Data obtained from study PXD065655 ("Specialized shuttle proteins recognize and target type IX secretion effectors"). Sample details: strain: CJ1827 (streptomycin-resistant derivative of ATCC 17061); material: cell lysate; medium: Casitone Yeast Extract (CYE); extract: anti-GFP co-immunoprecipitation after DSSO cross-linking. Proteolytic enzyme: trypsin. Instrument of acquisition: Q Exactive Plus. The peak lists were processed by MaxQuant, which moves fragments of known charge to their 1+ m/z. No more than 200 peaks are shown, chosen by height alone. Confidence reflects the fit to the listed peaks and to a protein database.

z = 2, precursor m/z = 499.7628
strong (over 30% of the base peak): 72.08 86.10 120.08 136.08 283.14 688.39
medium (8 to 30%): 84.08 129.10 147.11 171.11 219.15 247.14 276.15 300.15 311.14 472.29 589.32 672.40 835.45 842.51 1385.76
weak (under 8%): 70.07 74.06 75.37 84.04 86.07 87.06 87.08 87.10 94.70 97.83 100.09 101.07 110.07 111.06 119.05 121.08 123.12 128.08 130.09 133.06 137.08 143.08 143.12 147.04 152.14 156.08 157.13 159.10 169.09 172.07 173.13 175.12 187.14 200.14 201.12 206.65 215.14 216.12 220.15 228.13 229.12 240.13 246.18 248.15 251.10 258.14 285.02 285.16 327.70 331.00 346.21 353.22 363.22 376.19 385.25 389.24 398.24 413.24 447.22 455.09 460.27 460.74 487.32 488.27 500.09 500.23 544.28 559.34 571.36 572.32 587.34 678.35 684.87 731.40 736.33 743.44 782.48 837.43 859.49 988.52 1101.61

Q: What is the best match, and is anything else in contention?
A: YFVEAIEK (99%)

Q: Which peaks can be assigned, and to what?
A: 136.08 [immonium Y] | 86.10 [immonium L/I] | 120.08 [immonium F] | 283.14 [a2] | 688.39 [y6] | 72.08 [immonium V] | 219.15 [internal FV-28] | 129.10 [y1-18] | 835.45 [y7] | 147.11 [y1] | 247.14 [internal FV] | 589.32 [y5] | 276.15 [y2] | 84.08 [immonium K-17] | 311.14 [b2] | 300.15 [internal VEA] | 460.27 [y4] | 258.14 [y2-18] | 389.24 [y3] | 130.09 [y1-17] | 137.08 [immonium Y 13C] | 229.12 [internal VE] | 201.12 [internal VE-28] | 121.08 [immonium F 13C] | 84.04 [immonium E-18] | 220.15 [internal FV-28 13C] | 87.10 [immonium L/I 13C] | 376.19 [internal FVE] | 248.15 [internal FV 13C] | 447.22 [internal FVEA]

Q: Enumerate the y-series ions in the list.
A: y1, y2, y3, y4, y5, y6 and y7.